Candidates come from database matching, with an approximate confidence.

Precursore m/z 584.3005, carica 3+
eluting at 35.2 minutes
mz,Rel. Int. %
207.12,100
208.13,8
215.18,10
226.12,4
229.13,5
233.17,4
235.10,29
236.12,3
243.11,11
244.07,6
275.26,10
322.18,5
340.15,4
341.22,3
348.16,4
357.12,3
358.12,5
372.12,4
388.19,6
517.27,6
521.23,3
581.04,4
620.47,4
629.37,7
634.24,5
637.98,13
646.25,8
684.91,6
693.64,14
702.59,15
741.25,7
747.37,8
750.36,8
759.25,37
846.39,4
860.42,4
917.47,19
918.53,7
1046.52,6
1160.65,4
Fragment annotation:
275.26  y2
388.19  y3
517.27  y4
646.25  y5
860.42  y7
917.47  y8
1046.52  y9
1160.65  y10
581.04  y10++
637.98  y11++
702.59  y12++
235.10  b2
348.16  b3
207.12  a2
693.64  y12-H2O++ or y12-NH3++
759.25  y13++ or y6
918.53  y8 M+1
Matches:
1) SFLENNEGTLEEIKK - 99%
Modified residues: none
Monoisotopic mass: 1749.8785 Da
Error: +0.7 ppm
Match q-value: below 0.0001
Stretches of unproven order: S1-F2, T9-L10

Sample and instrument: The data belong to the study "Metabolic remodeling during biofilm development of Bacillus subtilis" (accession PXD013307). In terms of species, the sample is from Bacillus subtilis subsp. subtilis NCIB 3610 = ATCC 6051 = DSM 10. The sample: strain: NCIB 3610; material: pellicle biofilm cells; time: 28 h. Protein cleavage by trypsin. Precursor fragmentation: HCD. Fragment m/z values are accurate only to about 0.5.